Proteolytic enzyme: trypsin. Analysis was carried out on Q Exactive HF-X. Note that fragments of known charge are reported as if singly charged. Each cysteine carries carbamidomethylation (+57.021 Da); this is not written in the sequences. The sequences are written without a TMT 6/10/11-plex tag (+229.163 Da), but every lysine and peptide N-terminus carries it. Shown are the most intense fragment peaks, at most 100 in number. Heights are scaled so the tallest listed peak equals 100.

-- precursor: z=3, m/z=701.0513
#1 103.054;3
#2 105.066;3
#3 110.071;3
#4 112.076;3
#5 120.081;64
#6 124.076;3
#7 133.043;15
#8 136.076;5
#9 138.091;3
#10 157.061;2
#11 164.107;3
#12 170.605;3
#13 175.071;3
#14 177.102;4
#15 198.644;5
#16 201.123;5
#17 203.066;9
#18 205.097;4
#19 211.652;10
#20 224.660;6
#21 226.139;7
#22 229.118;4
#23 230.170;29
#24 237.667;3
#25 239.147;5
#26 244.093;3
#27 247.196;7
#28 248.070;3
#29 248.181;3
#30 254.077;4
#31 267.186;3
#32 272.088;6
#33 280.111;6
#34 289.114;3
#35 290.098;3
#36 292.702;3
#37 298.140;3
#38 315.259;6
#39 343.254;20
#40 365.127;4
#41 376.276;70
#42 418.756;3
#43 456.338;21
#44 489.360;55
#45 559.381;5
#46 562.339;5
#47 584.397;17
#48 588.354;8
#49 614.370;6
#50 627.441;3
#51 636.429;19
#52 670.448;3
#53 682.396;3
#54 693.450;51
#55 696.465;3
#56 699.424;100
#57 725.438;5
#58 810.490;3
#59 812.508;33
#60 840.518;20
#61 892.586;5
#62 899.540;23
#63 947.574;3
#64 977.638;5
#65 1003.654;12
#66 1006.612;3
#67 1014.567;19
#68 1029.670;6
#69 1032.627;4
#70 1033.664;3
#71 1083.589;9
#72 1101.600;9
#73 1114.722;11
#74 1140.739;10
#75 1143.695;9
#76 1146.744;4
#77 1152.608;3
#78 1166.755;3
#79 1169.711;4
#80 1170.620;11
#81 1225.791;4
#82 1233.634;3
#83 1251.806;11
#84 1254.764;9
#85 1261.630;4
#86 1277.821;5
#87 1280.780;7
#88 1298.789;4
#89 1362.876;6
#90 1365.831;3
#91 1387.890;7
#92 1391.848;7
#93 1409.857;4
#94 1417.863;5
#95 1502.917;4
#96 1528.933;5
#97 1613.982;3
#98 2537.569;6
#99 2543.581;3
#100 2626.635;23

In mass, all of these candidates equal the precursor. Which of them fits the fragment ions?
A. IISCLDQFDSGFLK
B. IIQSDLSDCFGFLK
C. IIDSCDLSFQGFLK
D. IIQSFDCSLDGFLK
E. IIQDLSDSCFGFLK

IIQDLSDSCFGFLK, option E. In terms of matched b and y ions, the counts are 7 for A, 11 for B, 6 for C, 7 for D and 14 for E.

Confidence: high, 99%
Marked peaks: 699.424 b4 | 376.276 y1 | 120.081 F immonium | 489.360 y2 | 693.450 y4 | 812.508 b5 | 230.170 tag ion | 899.540 b6 | 456.338 b2 | 840.518 y5 | 343.254 b1 | 1014.567 b7 | 636.429 y3 | 584.397 b3 | 133.043 C(cam) immonium | 1083.589 b8-H2O | 1101.600 b8 | 203.066 SD internal | 315.259 a1 | 272.088 SDS-H2O internal | 201.123 LS internal | 177.102 FG-CO internal | 365.127 CFG internal | 1261.630 b9 | 229.118 DL internal | 205.097 FG internal | 244.093 QD internal | 1233.634 a9 | 682.396 b4-NH3 | 175.071 SD-CO internal | 248.070 SC internal | 290.098 SDS internal